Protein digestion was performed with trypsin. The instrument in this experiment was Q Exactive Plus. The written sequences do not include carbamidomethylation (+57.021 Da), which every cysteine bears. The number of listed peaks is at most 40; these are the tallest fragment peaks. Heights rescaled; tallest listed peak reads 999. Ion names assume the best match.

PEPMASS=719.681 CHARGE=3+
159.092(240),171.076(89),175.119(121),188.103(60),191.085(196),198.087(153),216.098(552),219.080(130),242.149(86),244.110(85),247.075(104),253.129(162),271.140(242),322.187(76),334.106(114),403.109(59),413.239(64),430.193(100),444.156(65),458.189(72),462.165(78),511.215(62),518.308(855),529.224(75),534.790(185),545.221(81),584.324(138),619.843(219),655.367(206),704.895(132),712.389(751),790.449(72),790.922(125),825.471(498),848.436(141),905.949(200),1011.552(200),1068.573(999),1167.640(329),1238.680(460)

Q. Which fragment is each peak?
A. y1 +R 175.119; y2 +F 322.187; y4 +PV 518.308; y5 +H 655.367; y6 +G 712.389; y7 +L 825.471; y7^2+ 413.239; y8 +W 1011.552; y9 +G 1068.573; y9^2+ 534.790; y10 +V 1167.640; y10^2+ 584.324; y11 +A 1238.680; y11^2+ 619.843; y13^2+ +GI 704.895; y15^2+ +GD 790.922; y16^2+ +N[+0.9840] 848.436; y17^2+ +D 905.949; b3 +AGS 216.098; b5 +MD 462.165; b3-18 198.087; b5-18 444.156; a3 188.103; int(SM-28) 191.085; int(SM) 219.080; int(GIA) 242.149; int(GW) 244.110; int(MD) 247.075; int(SMD) 334.106; int(DN[+0.9840]GD) 403.109; W immonium 159.092

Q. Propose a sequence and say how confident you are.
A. AGSMDN[+0.9840]GDGIAVGWLGHPVFR, firm

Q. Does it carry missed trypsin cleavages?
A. None present.

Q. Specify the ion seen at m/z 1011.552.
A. The peak at m/z 1011.552 comes from y8, that is, the last 8 residues (WLGHPVFR), charge 1+.